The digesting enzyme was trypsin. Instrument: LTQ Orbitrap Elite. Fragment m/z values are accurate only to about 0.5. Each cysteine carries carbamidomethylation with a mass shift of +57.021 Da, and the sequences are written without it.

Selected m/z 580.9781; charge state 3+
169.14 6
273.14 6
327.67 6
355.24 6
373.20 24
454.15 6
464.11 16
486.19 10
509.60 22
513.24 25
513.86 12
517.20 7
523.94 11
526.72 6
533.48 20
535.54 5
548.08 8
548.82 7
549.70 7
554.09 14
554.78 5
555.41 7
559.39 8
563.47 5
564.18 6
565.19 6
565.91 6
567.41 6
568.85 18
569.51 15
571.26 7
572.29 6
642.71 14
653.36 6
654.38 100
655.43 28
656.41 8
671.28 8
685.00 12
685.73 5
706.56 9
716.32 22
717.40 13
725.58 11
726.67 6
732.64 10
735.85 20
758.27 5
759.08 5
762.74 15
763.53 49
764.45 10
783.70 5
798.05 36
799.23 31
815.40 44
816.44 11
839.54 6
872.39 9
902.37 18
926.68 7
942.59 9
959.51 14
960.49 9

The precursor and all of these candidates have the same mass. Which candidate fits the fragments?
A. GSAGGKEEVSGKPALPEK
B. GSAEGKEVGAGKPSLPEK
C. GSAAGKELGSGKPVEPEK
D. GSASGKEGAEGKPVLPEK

Option A, GSAGGKEEVSGKPALPEK. A count of matched b and y ions gives 19 for A, 10 for B, 8 for C and 6 for D.

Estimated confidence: almost certain
Fragment assignments: 273.14 is b4 | 327.67 is y6^2 | 355.24 is y3-H2O | 373.20 is y3 | 464.11 is y9^2 | 486.19 is y4 | 509.60 is y15^3 | 513.24 is y10^2 | 568.85 is y11-H2O^2 | 642.71 is y12^2 | 654.38 is y6 | 655.43 is y6 13C | 685.00 is b15^2 | 706.56 is y13^2 | 716.32 is b8 | 717.40 is b8 13C | 763.53 is y15^2 | 798.05 is b17^2 | 815.40 is b9 | 816.44 is b9 13C | 839.54 is y8 | 902.37 is b10 | 959.51 is b11 | 960.49 is b11 13C